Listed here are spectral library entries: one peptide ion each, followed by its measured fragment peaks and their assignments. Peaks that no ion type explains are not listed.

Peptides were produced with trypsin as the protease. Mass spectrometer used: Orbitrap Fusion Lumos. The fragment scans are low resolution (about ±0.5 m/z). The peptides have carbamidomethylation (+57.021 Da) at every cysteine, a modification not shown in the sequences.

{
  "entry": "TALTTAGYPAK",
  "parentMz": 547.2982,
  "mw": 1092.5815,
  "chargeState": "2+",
  "peaks": [[129.1, 25, "y1-H2O"], [136.1, 14, "imm. Y"], [145.1, 76, "a2"], [147.1, 27, "y1"], [173.1, 92, "b2"], [218.2, 10, "y2"], [286.2, 16, "b3"], [315.2, 100, "y3"], [535.3, 23, "y5"], [606.4, 25, "y6"], [607.3, 11, "y6 isotope"], [707.4, 50, "y7"], [708.4, 14, "y7 isotope"], [808.5, 76, "y8"], [809.4, 15, "y8 isotope"], [921.6, 39, "y9"], [922.5, 14, "y9 isotope"]]
}
Match confidence: 99%

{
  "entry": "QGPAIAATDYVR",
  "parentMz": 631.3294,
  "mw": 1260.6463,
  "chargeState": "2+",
  "peaks": [[136.1, 8, "imm. Y"], [168.1, 16, "b2-H2O"], [175.1, 16, "y1"], [266.1, 33, "b3-NH3"], [283.1, 6, "b3"], [337.2, 24, "b4-NH3"], [437.3, 20, "y3"], [449.2, 7, "b5-H2O"], [622.4, 28, "parent-H2O^2"], [653.3, 9, "y5"], [724.3, 24, "y6"], [795.4, 100, "y7"], [796.4, 39, "y7 isotope"], [908.4, 26, "y8"], [1076.5, 17, "y10"]]
}
Match confidence: 99%